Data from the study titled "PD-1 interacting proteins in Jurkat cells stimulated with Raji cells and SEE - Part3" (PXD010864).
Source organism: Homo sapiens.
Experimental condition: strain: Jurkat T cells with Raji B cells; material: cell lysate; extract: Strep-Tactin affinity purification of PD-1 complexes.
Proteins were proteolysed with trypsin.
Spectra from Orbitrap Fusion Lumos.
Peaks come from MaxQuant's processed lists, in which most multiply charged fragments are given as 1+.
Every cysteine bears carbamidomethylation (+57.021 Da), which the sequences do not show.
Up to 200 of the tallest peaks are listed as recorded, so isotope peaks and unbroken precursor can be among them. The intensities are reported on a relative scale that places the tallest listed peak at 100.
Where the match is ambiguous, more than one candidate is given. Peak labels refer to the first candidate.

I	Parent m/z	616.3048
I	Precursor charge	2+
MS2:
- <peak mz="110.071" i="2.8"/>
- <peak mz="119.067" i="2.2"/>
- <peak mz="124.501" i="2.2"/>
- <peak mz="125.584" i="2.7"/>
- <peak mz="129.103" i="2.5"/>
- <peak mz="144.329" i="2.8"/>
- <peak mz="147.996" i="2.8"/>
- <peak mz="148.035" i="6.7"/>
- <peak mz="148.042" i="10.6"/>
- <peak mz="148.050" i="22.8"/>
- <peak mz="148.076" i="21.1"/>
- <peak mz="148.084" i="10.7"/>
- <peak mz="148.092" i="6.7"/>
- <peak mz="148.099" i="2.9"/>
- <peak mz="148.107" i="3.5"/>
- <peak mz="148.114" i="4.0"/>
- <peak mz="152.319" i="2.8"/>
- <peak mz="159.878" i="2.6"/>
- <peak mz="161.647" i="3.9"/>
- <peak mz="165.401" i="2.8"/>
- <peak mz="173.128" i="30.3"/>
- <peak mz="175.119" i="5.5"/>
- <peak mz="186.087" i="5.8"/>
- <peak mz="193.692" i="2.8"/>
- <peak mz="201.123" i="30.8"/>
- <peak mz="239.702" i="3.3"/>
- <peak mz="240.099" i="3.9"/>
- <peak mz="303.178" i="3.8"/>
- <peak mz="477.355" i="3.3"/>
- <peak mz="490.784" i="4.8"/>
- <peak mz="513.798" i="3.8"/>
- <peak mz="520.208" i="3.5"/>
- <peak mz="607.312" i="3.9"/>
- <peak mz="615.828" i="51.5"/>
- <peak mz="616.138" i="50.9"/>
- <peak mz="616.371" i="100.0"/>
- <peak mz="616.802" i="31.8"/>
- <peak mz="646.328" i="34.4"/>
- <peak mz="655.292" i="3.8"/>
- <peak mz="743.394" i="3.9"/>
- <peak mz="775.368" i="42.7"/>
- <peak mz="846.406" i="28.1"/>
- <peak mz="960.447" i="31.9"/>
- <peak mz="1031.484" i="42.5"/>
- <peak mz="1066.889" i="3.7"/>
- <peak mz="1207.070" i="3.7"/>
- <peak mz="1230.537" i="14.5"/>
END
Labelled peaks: 175.119 y1 +R, 303.178 y2 +Q, 646.328 y5 +SQQ, 775.368 y6 +E, 846.406 y7 +A, 960.447 y8 +N, 1031.484 y9 +A, 201.123 b2 +SL, 173.128 a2, 186.087 internal AN
Putative peptide: SLANAESQQQR
Confidence in the match: 99%
Mods: none; Formula: C48H82N18O20; Theoretical neutral mass: 1230.5953 Da; Backbone bonds with an ion: 7 of 10; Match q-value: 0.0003; Taxon: Homo sapiens; Precursor neutral mass: 1230.595 Da; Order taken from the database: S1-L2, S7-Q9